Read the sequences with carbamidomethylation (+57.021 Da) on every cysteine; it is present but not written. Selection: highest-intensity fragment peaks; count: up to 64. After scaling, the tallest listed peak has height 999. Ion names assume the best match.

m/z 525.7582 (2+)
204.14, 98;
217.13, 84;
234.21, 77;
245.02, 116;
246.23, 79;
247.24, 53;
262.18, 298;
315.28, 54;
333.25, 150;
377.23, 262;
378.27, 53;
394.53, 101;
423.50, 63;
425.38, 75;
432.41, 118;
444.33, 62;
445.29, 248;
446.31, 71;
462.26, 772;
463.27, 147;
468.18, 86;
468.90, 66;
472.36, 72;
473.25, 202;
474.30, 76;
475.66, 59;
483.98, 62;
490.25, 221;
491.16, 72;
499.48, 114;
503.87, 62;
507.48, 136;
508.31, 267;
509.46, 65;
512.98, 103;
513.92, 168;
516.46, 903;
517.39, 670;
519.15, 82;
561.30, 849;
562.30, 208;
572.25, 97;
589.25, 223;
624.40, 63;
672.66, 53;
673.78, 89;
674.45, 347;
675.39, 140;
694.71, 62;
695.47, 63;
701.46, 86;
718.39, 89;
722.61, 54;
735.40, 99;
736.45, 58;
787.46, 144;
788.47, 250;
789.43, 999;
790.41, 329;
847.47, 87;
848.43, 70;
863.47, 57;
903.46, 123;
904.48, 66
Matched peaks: y2 at 204.14, y3 at 333.25, y4 at 462.26, y5 at 561.30, y6 at 674.45, y7 at 789.43, y8 at 903.46, b2 at 262.18, b3 at 377.23, b4 at 490.25, b5 at 589.25, b6 at 718.39, b7 at 847.47, b8 at 904.48, y3-H2O at 315.28, y4-H2O at 444.33, b4-H2O at 472.36, b4-NH3 at 473.25, b5-NH3 at 572.25, a2 at 234.21, prec-H2O++ at 516.46, b3 M+1 at 378.27, y4 M+1 at 463.27, b4-NH3 M+1 at 474.30, b4 M+1 at 491.16, y5 M+1 at 562.30, y6 M+1 at 675.39, y7 M+1 at 790.41
Suggested sequence: FNDLVEEGK
Conf.: high
Could also be: none
Modified residues: none; Mass error: -1.0 ppm; Intensity explained: 63%; Backbone bonds with an ion: 8 of 8; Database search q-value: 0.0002; Observed mass: 1049.502 Da; Residues the ladder does not order: none

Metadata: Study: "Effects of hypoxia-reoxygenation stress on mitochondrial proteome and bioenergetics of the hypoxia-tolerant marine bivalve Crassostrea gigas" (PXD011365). Species: Magallana gigas. Conditions of this sample: material: gill mitochondria; extract: phosphoprotein-enriched mitochondrial proteins. Protease used: trypsin. Fragment masses are of low resolution, good to about 0.5 m/z.